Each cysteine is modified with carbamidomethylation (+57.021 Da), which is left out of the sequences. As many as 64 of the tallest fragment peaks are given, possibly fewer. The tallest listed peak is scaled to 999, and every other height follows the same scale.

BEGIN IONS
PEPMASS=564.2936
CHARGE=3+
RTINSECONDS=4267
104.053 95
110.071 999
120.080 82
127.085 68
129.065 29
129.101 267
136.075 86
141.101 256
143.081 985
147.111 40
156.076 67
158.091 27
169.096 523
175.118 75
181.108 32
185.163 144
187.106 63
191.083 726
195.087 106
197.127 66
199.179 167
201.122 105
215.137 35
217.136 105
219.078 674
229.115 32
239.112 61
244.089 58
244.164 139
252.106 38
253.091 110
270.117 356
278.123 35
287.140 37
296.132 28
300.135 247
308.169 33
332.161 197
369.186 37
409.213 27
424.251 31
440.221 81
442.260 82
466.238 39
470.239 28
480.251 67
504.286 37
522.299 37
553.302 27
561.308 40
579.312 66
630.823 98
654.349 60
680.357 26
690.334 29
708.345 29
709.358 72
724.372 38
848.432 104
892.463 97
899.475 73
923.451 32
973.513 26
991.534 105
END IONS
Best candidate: SMIVPAMLGHTIAVHN (prob. 99%)
Formula: C74H123N21O20S2
Monoisotopic mass: 1689.8695 Da
Mass error: -6.2 ppm
Backbone bonds with an ion: 9 of 15
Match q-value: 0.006
From protein: Small ribosomal subunit protein uS19 (rpsS, Q9L0D6)
Precursor neutral mass: 1689.859 Da
Specificity: one end was not made by the enzyme
Explained peaks: 110.071 -> immonium H, 191.083 -> a2, 219.078 -> b2, 169.096 -> int. PA, 270.117 -> y2, 141.101 -> int. PA-28, 300.135 -> int. PAM, 332.161 -> b3, 253.091 -> y2-17, 195.087 -> int. GH, 848.432 -> y8, 630.823 -> y12^2+, 104.053 -> immonium M, 440.221 -> y4, 197.127 -> int. VP, 239.112 -> int. HT, 654.349 -> y6, 252.106 -> y2-18, 369.186 -> y3, 278.123 -> int. GHT-18, 215.137 -> int. TI, 308.169 -> int. LGH, 296.132 -> int. GHT, 470.239 -> int. PAMLG, 553.302 -> y5, 409.213 -> int. LGHT, 680.357 -> y13^2+

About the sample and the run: The biological material was derived from Streptomyces coelicolor A3(2). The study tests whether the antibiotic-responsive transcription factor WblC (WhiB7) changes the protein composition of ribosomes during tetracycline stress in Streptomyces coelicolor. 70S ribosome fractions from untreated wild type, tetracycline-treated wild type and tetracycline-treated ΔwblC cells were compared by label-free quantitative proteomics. Sample conditions: strain: A3(2); material: 70S ribosome fraction; genotype: wild type; treatment: untreated. The protease used was trypsin. The fragmentation method was HCD, and the measurements were made on Q Exactive.